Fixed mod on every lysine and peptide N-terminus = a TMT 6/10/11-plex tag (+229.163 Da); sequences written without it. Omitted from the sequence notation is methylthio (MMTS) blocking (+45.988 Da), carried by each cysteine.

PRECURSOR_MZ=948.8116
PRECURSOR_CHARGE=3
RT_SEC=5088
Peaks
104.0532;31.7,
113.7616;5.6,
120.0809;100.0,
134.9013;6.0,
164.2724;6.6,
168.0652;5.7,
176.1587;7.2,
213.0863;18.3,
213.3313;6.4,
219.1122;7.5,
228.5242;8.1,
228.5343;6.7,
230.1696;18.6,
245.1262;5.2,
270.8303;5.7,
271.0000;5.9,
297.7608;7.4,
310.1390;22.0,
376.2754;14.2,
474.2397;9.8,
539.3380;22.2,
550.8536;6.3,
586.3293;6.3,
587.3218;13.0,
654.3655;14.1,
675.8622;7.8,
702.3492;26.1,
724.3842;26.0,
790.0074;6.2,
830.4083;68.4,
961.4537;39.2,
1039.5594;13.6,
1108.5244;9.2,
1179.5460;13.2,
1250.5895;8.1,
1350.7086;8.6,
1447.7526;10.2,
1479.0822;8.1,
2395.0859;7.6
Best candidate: DEIDQMFAAFPPDVTGNLDYK (secure)
Modifications: only the fixed ones; Chemical formula: C123[13C]8H196N26[15N]2O40S; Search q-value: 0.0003; Protein match: Myosin regulatory light chain 2, ventricular/cardiac muscle isoform (MYL2, Q7M2V4); Protein's organism: Oryctolagus cuniculus; Precursor neutral mass: 2843.413 Da
Peaks accounted for: 104.0532 Imm-M | 120.0809 Imm-F | 213.0863 int. PD | 219.1122 int. FA | 230.1696 tag ion | 245.1262 int. FP | 310.1390 int. PPD | 376.2754 y1 | 474.2397 b2 | 539.3380 y2 | 587.3218 b3 | 654.3655 y3 | 675.8622 y10²⁺ | 702.3492 b4 | 724.3842 y11²⁺ | 830.4083 b5 | 961.4537 b6 | 1039.5594 y7 | 1108.5244 b7 | 1179.5460 b8 | 1250.5895 b9 | 1350.7086 y10 | 1447.7526 y11

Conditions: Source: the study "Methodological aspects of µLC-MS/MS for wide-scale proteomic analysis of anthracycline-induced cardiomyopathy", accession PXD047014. Taxon: Oryctolagus cuniculus. Proteolytic enzyme: trypsin. The mass spectrometer used was Q Exactive, with HCD as the fragmentation method.